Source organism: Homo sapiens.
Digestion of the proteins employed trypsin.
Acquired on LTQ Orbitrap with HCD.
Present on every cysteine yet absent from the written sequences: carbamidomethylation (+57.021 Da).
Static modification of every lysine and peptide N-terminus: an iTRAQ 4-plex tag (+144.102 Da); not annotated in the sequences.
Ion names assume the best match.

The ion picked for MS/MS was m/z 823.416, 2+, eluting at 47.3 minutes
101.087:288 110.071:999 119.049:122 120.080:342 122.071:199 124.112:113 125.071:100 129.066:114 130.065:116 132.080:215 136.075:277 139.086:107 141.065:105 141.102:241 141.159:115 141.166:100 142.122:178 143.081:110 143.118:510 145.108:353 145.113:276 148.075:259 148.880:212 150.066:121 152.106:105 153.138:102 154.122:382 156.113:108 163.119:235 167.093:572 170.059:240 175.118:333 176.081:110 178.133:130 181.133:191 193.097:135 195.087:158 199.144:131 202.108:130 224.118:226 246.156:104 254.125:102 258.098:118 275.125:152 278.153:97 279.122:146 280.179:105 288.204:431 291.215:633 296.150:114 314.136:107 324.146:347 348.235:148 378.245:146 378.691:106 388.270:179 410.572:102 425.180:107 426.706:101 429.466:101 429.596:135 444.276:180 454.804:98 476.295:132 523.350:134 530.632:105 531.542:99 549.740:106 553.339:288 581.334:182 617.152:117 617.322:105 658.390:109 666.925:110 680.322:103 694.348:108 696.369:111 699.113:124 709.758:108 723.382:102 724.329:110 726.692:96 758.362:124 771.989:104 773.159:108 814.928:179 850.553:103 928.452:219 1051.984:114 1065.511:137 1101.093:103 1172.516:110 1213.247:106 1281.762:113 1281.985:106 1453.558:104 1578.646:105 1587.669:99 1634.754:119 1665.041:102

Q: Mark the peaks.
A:
- 175.12: y1 +R
- 288.20: y2 +L
- 694.35: y5 +YNE
- 928.45: y7 +SF
- 1065.51: y8 +H
- 444.28: b2 +IW
- 581.33: b3 +H
- 553.34: a3
- 425.18: internal-FYN
- 110.07: H immonium
- 120.08: F immonium
- 136.08: Y immonium
- 145.11: cleaved tag

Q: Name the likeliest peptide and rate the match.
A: IWHHSFYNELR (firm, 99%)